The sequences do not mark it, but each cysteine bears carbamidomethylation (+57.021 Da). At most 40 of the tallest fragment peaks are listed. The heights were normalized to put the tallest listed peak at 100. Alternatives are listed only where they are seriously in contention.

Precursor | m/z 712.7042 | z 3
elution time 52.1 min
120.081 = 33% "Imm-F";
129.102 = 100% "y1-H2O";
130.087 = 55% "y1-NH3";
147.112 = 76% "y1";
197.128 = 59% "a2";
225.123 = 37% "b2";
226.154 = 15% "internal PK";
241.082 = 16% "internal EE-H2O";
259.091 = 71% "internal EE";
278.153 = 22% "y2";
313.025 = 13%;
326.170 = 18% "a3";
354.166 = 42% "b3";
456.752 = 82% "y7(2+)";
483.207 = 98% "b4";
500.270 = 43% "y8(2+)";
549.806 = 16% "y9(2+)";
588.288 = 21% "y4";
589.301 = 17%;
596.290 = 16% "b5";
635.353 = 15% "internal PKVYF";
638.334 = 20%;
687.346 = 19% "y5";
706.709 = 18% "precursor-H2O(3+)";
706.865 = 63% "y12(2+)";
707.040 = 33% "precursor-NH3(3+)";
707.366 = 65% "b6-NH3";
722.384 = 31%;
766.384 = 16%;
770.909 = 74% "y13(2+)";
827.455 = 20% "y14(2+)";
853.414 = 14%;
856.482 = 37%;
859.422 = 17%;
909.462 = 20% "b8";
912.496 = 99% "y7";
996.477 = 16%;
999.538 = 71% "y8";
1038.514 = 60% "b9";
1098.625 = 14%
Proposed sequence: [-17.0265]-QIEELKGQEVSPKVYFMK, 0.99
Elemental formula: C98H154N22O29S; Calculated mass: 2135.0973 Da; Mass error: -3.0 ppm; Share of listed intensity explained: 88%; Measured neutral mass: 2135.091 Da

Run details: This sample is of Homo sapiens origin. The enzyme used for digestion was trypsin. Tandem mass spectra were obtained by HCD.